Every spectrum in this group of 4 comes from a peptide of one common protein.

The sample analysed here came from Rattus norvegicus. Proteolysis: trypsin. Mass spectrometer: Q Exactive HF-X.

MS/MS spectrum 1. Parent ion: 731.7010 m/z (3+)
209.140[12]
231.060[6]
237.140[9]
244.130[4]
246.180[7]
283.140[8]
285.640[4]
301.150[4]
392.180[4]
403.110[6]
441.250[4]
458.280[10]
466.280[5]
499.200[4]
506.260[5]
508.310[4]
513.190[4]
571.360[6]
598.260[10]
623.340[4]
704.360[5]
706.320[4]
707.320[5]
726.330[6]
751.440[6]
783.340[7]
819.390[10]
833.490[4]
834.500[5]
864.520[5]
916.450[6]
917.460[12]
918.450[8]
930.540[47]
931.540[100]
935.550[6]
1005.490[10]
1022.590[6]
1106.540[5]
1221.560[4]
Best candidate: HVM[Oxidation]DVQGSTEASAIKDYVVK - confident
Interpreted peaks:
| m/z | ion |
|---|---|
| 246.180 | y2 |
| 508.310 | y4 |
| 623.340 | y5 |
| 751.440 | y6 |
| 864.520 | y7 |
| 935.550 | y8 |
| 1022.590 | y9 |
| 499.200 | b4 |
| 598.260 | b5 |
| 726.330 | b6 |
| 783.340 | b7 |
| 392.180 | b7++ |
| 209.140 | a2 |
| 506.260 | int KDYV |

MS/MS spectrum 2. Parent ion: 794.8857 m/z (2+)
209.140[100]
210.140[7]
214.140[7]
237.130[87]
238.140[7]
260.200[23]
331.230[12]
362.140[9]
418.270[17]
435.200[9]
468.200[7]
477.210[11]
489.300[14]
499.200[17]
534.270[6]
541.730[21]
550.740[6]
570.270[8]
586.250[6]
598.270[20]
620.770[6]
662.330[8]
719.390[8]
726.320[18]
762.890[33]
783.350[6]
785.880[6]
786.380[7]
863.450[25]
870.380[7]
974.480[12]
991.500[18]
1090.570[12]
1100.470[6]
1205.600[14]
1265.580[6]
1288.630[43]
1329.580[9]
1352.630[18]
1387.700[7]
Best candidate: HVM[Oxidation]DVQGSTEASAIK - confident
Interpreted peaks:
| m/z | ion |
|---|---|
| 260.200 | y2 |
| 331.230 | y3 |
| 418.270 | y4 |
| 489.300 | y5 |
| 719.390 | y7 |
| 863.450 | y9 |
| 991.500 | y10 |
| 1090.570 | y11 |
| 1205.600 | y12 |
| 1352.630 | y13 |
| 237.130 | b2 |
| 499.200 | b4 |
| 598.270 | b5 |
| 726.320 | b6 |
| 783.350 | b7 |
| 870.380 | b8 |
| 1100.470 | b10 |
| 550.740 | b10++ |
| 586.250 | b11++ |
| 1329.580 | b13 |
| 974.480 | y10-NH3 |
| 1387.700 | y14-CH4SO |
| 435.200 | b4-CH4SO |
| 534.270 | b5-CH4SO |
| 662.330 | b6-CH4SO |
| 477.210 | b9-H2O++ |
| 541.730 | b10-H2O++ |
| 620.770 | b12-H2O++ |
| 1265.580 | b13-CH4SO |
| 209.140 | a2 |
| 570.270 | a5 |
| 762.890 | p-CH4SO++ |
| 785.880 | p-H2O++ |
| 786.380 | p-NH3++ |
| 362.140 | int VM[Oxidation]D |

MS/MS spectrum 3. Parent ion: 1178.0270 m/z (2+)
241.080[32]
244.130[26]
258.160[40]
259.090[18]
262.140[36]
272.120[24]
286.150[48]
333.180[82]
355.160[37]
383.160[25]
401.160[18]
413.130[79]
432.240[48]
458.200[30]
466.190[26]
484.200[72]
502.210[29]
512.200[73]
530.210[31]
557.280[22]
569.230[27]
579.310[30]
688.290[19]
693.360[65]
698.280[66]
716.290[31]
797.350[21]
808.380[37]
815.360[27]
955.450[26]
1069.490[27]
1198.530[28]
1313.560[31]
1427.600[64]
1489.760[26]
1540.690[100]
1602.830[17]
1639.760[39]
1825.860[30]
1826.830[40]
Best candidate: EEN[Deamidated]GVWVLNDENFDNFVADK - confident
Interpreted peaks:
| m/z | ion |
|---|---|
| 262.140 | y2 |
| 333.180 | y3 |
| 432.240 | y4 |
| 579.310 | y5 |
| 693.360 | y6 |
| 808.380 | y7 |
| 955.450 | y8 |
| 1069.490 | y9 |
| 1198.530 | y10 |
| 1313.560 | y11 |
| 1427.600 | y12 |
| 1540.690 | y13 |
| 1639.760 | y14 |
| 1825.860 | y15 |
| 259.090 | b2 |
| 530.210 | b5 |
| 716.290 | b6 |
| 815.360 | b7 |
| 244.130 | y2-H2O |
| 241.080 | b2-H2O |
| 413.130 | b4-H2O |
| 512.200 | b5-H2O |
| 698.280 | b6-H2O |
| 797.350 | b7-H2O |
| 502.210 | a5 |
| 688.290 | a6 |
| 458.200 | int N[Deamidated]GVW |

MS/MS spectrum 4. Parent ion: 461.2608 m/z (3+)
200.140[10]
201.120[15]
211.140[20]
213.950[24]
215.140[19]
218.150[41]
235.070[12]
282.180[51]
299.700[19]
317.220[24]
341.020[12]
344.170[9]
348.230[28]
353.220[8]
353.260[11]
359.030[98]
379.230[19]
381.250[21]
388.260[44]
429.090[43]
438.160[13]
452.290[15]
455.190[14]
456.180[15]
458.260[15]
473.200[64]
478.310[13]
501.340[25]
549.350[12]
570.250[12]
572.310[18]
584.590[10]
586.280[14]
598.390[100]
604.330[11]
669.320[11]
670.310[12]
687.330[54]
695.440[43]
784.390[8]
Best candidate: TLKDNDPPIAVAK - confident
Interpreted peaks:
| m/z | ion |
|---|---|
| 218.150 | y2 |
| 317.220 | y3 |
| 388.260 | y4 |
| 501.340 | y5 |
| 598.390 | y6 |
| 299.700 | y6++ |
| 695.440 | y7 |
| 348.230 | y7++ |
| 215.140 | b2 |
| 458.260 | b4 |
| 572.310 | b5 |
| 687.330 | b6 |
| 344.170 | b6++ |
| 784.390 | b7 |
| 200.140 | y2-H2O |
| 201.120 | y2-NH3 |
| 669.320 | b6-H2O |
| 670.310 | b6-NH3 |
| 282.180 | int PIA |
| 381.250 | int PIAV |
| 452.290 | int PIAVA |
| 473.200 | int KDND |

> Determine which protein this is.
Protein disulfide-isomerase A4 (Pdia4, P38659).

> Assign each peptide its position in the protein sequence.
EENGVWVLNDENFDNFVADK (58-77), TLKDNDPPIAVAK (105-117), HVMDVQGSTEASAIK (370-384), HVMDVQGSTEASAIKDYVVK (370-389).

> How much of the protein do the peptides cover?
Covered: 53 of 643 residues = 8%.